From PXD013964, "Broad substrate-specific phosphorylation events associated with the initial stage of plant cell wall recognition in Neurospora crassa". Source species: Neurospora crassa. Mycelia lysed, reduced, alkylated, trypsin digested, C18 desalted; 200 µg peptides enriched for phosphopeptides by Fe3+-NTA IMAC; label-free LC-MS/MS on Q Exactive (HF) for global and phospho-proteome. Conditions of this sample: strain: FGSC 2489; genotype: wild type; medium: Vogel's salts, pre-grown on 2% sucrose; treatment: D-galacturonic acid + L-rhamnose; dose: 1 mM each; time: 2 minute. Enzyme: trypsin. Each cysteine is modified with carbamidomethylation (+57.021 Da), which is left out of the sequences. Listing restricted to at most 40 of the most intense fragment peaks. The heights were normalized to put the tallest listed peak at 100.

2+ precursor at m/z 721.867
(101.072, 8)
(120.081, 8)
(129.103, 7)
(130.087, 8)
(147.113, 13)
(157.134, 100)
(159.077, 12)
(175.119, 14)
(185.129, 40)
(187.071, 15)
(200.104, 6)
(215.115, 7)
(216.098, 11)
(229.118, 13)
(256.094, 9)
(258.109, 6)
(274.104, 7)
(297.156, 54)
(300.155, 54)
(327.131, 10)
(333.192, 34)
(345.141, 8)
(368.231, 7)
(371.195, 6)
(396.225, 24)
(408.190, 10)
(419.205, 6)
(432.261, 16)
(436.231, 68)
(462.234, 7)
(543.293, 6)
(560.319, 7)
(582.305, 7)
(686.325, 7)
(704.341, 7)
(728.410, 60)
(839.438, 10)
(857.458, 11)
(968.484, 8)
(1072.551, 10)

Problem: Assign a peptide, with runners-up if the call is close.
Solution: {"AIDASQEPAQVWK": "firm, 99%"}

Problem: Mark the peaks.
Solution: 101.072 = imm(Q), 129.103 = y1-H2O, 130.087 = y1-NH3, 147.113 = y1, 157.134 = a2, 159.077 = internal AS, 185.129 = b2, 187.071 = internal DA, 200.104 = internal AQ, 216.098 = internal SQ, 229.118 = internal ID, 256.094 = internal DAS-H2O, 258.109 = internal QE, 274.104 = internal DAS, 297.156 = internal PAQ, 300.155 = b3, 327.131 = internal SQE-H2O, 333.192 = y2, 345.141 = internal SQE, 371.195 = b4, 396.225 = internal PAQV, 432.261 = y3, 543.293 = y4-NH3, 560.319 = y4, 582.305 = internal PAQVW, 728.410 = y6, 839.438 = y7-H2O, 857.458 = y7, 968.484 = y8-NH3, 1072.551 = y9